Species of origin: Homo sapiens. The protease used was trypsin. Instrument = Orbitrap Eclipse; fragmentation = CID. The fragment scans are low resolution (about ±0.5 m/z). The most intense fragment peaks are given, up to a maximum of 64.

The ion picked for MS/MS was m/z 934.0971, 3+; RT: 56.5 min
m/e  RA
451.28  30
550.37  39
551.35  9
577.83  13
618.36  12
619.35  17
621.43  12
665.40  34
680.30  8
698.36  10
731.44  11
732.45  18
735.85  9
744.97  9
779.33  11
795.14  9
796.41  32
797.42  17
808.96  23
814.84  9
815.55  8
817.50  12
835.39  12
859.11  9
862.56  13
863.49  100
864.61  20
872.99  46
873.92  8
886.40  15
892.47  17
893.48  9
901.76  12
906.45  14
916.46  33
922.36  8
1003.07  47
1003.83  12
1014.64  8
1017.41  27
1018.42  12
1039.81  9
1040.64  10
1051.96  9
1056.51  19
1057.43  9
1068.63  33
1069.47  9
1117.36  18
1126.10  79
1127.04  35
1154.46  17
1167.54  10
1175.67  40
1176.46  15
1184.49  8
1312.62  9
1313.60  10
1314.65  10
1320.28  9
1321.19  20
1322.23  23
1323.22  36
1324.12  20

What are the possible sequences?
(tmtpro)-TYEGMMHSSC(cam)QQEMMDVK(tmtpro) [very high, 99%]

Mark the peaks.
451.28 -> y_1; 550.37 -> y_2; 551.35 -> y_2 iso1; 577.83 -> b_7(2+); 621.43 -> b_8(2+); 665.40 -> y_3; 680.30 -> b_3-H2O; 698.36 -> b_3; 735.85 -> b_10-H2O(2+); 744.97 -> b_10(2+) or y_16(3+); 796.41 -> y_4; 797.42 -> y_4 iso1; 808.96 -> b_11(2+); 815.55 -> y_11-NH3(2+); 872.99 -> b_12(2+); 886.40 -> b_5; 892.47 -> y_12(2+); 1003.07 -> b_14(2+); 1017.41 -> b_6; 1018.42 -> b_6 iso1; 1051.96 -> y_15(2+); 1056.51 -> y_6; 1057.43 -> y_6 iso1; 1068.63 -> b_15(2+); 1126.10 -> b_16(2+); 1154.46 -> b_7; 1167.54 -> y_7-NH3; 1175.67 -> b_17(2+); 1184.49 -> y_7; 1312.62 -> y_8

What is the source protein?
Acyl-protein thioesterase 1 (LYPLA1, O75608), residues 202 to 219.